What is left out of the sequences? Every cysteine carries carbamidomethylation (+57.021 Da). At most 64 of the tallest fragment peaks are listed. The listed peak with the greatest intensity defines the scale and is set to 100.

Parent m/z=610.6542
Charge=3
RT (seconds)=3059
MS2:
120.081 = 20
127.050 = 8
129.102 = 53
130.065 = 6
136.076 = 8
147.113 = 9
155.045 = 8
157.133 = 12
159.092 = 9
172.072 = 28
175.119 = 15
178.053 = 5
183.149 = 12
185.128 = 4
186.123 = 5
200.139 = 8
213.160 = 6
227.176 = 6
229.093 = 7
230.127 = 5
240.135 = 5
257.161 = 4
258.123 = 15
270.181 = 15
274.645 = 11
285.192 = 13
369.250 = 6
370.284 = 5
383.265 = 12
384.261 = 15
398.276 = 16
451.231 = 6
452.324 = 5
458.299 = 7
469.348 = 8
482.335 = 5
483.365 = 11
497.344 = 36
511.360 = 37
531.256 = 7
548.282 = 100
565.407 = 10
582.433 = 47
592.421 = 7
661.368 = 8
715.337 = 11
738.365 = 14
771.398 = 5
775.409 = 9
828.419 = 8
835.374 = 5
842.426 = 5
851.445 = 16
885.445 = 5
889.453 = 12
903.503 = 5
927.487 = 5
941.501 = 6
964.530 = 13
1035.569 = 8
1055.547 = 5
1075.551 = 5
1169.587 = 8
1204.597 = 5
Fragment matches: imm. F = 120.081, b2-NH3 = 155.045, b2 = 172.072, y1 = 175.119, a3 = 257.161, y4(2+) = 274.645, int. GKV = 285.192, y3 = 451.231, y4-NH3 = 531.256, y4 = 548.282, y5 = 661.368, y6 = 775.409, b16(2+) = 828.419, y7 = 889.453, b10 = 941.501, b11 = 1055.547, y9 = 1075.551, b12 = 1169.587, y10 = 1204.597
Call: GNIGGKVESVNNIPFER
Match confidence: near certain
Not ruled out: nothing close
PTMs: none
Theoretical neutral mass: 1828.9432 Da
Error: -1.3 ppm
Explained intensity: 35%
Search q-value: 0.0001
Precursor neutral mass: 1828.941 Da

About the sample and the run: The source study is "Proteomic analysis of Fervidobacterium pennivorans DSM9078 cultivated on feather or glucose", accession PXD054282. Derived from Fervidobacterium pennivorans DSM 9078. Digestion: trypsin. The experiment used Orbitrap Exploris 480 as its mass spectrometer.